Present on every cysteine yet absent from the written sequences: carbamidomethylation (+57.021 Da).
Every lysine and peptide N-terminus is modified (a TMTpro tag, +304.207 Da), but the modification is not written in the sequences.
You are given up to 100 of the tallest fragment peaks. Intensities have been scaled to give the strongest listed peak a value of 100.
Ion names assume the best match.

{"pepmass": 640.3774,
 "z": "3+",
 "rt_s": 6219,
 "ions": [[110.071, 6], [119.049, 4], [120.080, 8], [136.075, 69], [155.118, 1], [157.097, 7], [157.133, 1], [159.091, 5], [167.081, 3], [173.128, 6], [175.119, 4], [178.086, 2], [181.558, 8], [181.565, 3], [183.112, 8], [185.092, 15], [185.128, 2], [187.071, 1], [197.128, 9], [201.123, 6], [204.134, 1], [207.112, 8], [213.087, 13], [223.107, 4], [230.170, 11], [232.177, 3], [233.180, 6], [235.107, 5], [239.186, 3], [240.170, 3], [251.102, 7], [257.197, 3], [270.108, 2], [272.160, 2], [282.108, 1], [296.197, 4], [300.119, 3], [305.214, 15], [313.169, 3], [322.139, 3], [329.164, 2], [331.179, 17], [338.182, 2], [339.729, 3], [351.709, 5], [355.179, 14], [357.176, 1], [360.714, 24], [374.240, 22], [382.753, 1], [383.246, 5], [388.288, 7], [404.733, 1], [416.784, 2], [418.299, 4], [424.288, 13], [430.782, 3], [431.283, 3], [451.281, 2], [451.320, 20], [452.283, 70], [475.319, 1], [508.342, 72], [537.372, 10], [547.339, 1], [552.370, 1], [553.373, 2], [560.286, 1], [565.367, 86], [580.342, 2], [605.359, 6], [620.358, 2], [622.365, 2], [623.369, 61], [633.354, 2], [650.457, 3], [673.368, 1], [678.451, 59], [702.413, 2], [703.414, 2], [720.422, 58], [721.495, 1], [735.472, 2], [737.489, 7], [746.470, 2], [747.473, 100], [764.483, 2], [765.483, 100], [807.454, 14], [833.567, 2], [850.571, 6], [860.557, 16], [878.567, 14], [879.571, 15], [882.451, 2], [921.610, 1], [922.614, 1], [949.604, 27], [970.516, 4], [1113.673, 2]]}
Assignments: 765.483 [b4] | 747.473 [b4-H2O] | 565.367 [b2] | 508.342 [y2] | 452.283 [b1] | 136.075 [imm(Y)] | 623.369 [y3] | 678.451 [b3] | 720.422 [y4] | 949.604 [b6] | 360.714 [y4²⁺] | 451.320 [y1] | 860.557 [b5-H2O] | 185.092 [internal SP] | 879.571 [b5 iso1] | 305.214 [intact tag] | 807.454 [y5] | 878.567 [b5] | 213.087 [internal PD] | 424.288 [a1] | 537.372 [a2] | 183.112 [internal LS-H2O] | 207.112 [internal AY-CO] | 120.080 [imm(F)] | 251.102 [internal YS] | 157.097 [internal SP-CO] | 737.489 [a4] | 173.128 [internal LS-CO] | 201.123 [internal LS] | 605.359 [y3-H2O] | 850.571 [a5] | 351.709 [y4-H2O²⁺] | 235.107 [internal AY] | 223.107 [internal YS-CO] | 970.516 [y6] | 650.457 [a3] | 300.119 [internal SPD] | 322.139 [internal AYS] | 167.081 [internal SP-H2O] | 270.108 [internal PDG] | 272.160 [internal SIA] | 702.413 [y4-H2O] | 185.128 [internal IA] | 922.614 [a6 iso1] | 157.133 [internal IA-CO] | 921.610 [a6] | 282.108 [internal SPD-H2O]
Candidate sequences:
1. FILSIAYSPDGK [very strong]
PTMs: only the fixed ones
Chemical formula: C78[13C]14H145N15[15N]4O24
Calculated mass: 1918.1061 Da
Precursor error: +2.2 ppm
Cleavages seen: 11 of 11
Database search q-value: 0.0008
Precursor neutral mass: 1918.110 Da
Stretches of unproven order: none

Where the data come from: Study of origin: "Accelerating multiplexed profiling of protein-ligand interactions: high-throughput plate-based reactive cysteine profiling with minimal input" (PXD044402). The sample derives from Homo sapiens. The proteins underwent trypsin digestion. Instrument: Orbitrap Eclipse (fragmentation by HCD).